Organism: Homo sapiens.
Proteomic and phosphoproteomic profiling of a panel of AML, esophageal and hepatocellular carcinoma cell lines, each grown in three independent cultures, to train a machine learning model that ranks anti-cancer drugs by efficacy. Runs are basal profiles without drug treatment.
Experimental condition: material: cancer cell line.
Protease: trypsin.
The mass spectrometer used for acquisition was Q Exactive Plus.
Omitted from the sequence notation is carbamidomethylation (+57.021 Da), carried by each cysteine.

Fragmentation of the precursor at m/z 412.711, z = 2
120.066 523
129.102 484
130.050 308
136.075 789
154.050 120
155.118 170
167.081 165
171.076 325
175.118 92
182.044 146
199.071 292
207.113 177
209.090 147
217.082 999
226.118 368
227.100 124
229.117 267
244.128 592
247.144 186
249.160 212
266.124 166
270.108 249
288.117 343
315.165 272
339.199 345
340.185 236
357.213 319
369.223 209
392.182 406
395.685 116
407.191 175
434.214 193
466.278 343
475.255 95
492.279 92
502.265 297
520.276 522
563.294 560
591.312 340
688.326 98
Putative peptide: KDLYANT (near certain)
Modified residues: none | Explained intensity: 56% | Observed mass: 823.407 Da | Peptide ends: one end was not made by the enzyme
Peak labels: 217.082 y2-NH3 | 136.075 imm. Y | 244.128 b2 | 120.066 y1 | 520.276 b4 | 392.182 internal DLY | 226.118 b2-H2O | 339.199 b3-H2O | 288.117 y3-NH3 | 591.312 b5 | 357.213 b3 | 502.265 b4-H2O | 229.117 internal DL | 340.185 b3-NH3 | 227.100 b2-NH3 | 688.326 b6-NH3 | 492.279 a4